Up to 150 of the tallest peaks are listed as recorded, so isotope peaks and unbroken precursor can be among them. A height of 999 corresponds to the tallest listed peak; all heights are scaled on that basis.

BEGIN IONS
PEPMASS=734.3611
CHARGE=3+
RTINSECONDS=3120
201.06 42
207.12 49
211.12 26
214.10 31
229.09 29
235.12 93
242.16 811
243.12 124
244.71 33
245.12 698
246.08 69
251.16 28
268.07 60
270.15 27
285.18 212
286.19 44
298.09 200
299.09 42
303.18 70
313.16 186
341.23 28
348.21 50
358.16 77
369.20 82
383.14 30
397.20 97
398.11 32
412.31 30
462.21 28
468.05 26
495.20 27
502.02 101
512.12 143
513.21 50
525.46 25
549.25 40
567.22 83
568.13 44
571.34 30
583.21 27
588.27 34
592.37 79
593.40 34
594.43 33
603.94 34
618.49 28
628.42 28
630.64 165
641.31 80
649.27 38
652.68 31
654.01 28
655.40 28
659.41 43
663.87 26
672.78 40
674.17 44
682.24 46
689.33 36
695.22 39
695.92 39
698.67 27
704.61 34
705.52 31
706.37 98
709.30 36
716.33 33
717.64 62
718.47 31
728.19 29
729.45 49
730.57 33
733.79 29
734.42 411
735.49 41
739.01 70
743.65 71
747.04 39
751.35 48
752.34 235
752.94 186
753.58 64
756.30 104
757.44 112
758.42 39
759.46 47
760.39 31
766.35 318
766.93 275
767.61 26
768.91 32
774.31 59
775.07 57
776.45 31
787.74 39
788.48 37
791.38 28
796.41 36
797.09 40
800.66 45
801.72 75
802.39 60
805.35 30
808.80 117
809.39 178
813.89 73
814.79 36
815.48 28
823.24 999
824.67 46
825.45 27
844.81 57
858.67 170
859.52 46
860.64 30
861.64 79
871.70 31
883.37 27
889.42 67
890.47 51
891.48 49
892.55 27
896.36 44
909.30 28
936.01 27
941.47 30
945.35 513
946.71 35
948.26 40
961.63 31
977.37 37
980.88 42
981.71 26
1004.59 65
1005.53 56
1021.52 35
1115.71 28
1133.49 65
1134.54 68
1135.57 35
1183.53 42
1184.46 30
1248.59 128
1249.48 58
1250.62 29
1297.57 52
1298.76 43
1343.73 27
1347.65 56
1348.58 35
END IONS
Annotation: b3 242.16, y2 245.12, a4 285.18, b4 313.16, y3 358.16, y4 495.20, y10^2+ 567.22, y17^3+ 630.64, y6 706.37, b8 709.30, y17^2+ 945.35, y11 1248.59, y11 isotope 1249.48
Proposed sequence: AGLAPAEVDEDGKEINPHIPE
Posterior probability: 0.99
Chemical formula: C95H149N25O35
Calculated monoisotopic mass: 2200.0648 Da
Intensity explained: 26%
Cleavages seen: 9 of 20
Termini: one end was not made by the enzyme
Residues the ladder does not order: A1-L3, P5-V8, D9-E10, G12-I15, N16-P17, P20-E21

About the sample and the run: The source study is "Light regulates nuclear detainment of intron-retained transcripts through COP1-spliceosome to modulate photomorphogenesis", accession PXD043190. The sample is from Arabidopsis thaliana. The sample: genotype: DCS5 overexpression (YFP tag); treatment: immunoprecipitation bait DCS5 (YFP tag). Digest: trypsin. Precursors were fragmented using HCD; instrument: Orbitrap Fusion. Fragment tolerance: 0.5 m/z.